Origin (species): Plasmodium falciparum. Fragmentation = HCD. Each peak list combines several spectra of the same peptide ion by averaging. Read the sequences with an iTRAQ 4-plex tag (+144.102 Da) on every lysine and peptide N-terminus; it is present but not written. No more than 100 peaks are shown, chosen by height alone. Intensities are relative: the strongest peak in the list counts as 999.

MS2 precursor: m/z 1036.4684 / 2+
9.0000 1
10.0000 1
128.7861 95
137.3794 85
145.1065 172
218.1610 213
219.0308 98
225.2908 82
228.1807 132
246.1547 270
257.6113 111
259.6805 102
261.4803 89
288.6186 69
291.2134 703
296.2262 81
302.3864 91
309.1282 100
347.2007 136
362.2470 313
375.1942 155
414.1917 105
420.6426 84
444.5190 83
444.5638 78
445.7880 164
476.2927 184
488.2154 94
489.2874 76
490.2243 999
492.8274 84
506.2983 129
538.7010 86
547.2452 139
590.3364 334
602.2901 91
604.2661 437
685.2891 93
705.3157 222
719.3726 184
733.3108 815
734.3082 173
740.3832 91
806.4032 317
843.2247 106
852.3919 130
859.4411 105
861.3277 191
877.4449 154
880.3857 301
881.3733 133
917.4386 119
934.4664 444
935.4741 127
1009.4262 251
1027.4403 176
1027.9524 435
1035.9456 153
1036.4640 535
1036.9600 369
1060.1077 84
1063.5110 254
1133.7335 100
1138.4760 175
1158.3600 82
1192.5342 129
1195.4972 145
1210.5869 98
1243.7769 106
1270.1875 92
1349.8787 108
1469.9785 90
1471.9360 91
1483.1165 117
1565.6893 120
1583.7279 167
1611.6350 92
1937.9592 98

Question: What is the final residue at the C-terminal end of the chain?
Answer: K (lysine).

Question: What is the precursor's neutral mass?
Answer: Subtract 1.00728 from the m/z and multiply the result by 2: 2070.922 Da.

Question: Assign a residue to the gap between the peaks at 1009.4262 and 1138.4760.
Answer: With a residue mass of 129.0426, glutamate (E) matches the gap of 129.0498.

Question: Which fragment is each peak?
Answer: y1 291.21, y2 362.25, y3 476.29, y4 590.34, y5 719.37, y6 806.40, y7 877.44, y8 934.47, y9 1063.51, y10 1192.53, b1 246.15, b2 375.19, b3 490.22, b4 547.25, b5 604.27, b6 733.31, b7 880.39, b8 1009.43, b9 1138.48, b10 1195.50, y7-H2O 859.44, y8-NH3 917.44, y14-NH3 1565.69, a1 218.16, a2 347.20, a6 705.32, a7 852.39, parent-H2O^2+ 1027.44, parent-NH3^2+ 1027.95, parent^2+ 1036.46, tag ion 145.11, b6 13C 734.31, y8 13C 935.47, parent^2+ 13C 1036.96

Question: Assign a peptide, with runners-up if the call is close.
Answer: TEDGGEFEEGASENNAK (very strong)

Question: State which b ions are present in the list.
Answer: b1, b2, b3, b4, b5, b6, b7, b8, b9 and b10.

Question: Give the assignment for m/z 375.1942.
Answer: The annotation at m/z 375.1942 is b2, which stands for the first 2 residues (TE), charge 1+.

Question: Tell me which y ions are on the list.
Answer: y1, y2, y3, y4, y5, y6, y7, y8, y9 and y10.